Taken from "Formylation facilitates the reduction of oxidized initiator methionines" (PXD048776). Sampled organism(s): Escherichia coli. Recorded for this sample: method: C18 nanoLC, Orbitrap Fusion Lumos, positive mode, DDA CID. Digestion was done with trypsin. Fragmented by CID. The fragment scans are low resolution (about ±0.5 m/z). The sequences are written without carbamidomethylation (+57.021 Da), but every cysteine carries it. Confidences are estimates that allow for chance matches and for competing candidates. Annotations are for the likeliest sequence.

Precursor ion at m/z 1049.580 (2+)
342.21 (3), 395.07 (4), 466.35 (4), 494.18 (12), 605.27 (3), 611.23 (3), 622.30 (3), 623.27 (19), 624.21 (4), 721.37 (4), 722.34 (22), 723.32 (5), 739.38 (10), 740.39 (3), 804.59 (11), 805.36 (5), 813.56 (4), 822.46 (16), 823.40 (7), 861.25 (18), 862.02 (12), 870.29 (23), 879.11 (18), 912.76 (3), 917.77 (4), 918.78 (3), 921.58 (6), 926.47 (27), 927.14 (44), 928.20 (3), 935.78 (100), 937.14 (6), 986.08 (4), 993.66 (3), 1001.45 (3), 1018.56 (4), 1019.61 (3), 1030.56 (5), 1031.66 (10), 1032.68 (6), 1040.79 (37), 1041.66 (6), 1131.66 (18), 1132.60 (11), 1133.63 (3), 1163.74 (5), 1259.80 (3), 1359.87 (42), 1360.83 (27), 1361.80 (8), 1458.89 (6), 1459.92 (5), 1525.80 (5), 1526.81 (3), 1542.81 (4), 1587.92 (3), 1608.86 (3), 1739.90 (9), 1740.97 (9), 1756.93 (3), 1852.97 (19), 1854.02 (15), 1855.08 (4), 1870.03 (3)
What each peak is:
342.21 → y3
395.07 → b4-NH3
494.18 → b5-NH3
622.30 → b6-H2O
623.27 → b6-NH3
624.21 → b6-NH3 13C
721.37 → b7-H2O
722.34 → b7-NH3
723.32 → b7-NH3 13C
739.38 → b7
740.39 → b7 13C
822.46 → b17++
879.11 → b18++
935.78 → b9 or b19++
937.14 → y19++
993.66 → y10
1030.56 → b10-H2O
1031.66 → b10-NH3
1040.79 → precursor-H2O++
1163.74 → y12
1359.87 → y14
1360.83 → y14 13C
1458.89 → y15
1459.92 → y15 13C
1525.80 → b16-NH3
1526.81 → b16-NH3 13C
1542.81 → b16
1587.92 → y16
1739.90 → b18-NH3
1740.97 → b18-NH3 13C
1756.93 → b18
1852.97 → b19-NH3
1854.02 → b19-NH3 13C
1870.03 → b19
Rank 1: QPGEVEVPVIGGHSGVTILPL
Confidence in the match: high
Lower-ranked matches: none
Share of listed intensity explained: 63%; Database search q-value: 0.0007; From protein: Malate dehydrogenase (mdh, P61891); Species: Escherichia coli; Residues the ladder does not order: Q1-P2, G3-V5, P8-V9, I10-G11, G12-V16, P20-L21